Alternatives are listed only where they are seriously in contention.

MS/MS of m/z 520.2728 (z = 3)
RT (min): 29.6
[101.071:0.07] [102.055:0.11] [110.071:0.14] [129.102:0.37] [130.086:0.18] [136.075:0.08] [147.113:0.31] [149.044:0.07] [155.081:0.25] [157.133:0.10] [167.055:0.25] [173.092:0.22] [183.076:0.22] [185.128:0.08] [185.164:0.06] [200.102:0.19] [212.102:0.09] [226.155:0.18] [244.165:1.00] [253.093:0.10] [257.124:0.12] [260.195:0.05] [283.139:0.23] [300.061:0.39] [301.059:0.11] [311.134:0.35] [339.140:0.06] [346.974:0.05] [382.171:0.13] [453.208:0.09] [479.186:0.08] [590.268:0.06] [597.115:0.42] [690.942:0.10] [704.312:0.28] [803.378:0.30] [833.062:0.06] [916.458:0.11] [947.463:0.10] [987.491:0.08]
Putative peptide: EAGAALVGGHSIHDPK (prob. 60%); another sequence or form (prob. 40%)
Neutral mass: 1557.797 Da
Labelled peaks: 102.055 = a(1) | 110.071 = immonium H | 129.102 = y(1)-H2O | 130.086 = y(1)-NH3 | 147.113 = y(1) | 173.092 = a(2) | 183.076 = b(2)-H2O | 200.102 = int. AGA | 226.155 = y(2)-H2O | 244.165 = y(2) | 311.134 = b(4)-H2O | 339.140 = int. GGHS | 382.171 = b(5)-H2O | 453.208 = int. SIHD | 947.463 = y(9)

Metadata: Conditions of this sample: material: cell pellet. Digestion was done with trypsin. Acquired on Q Exactive.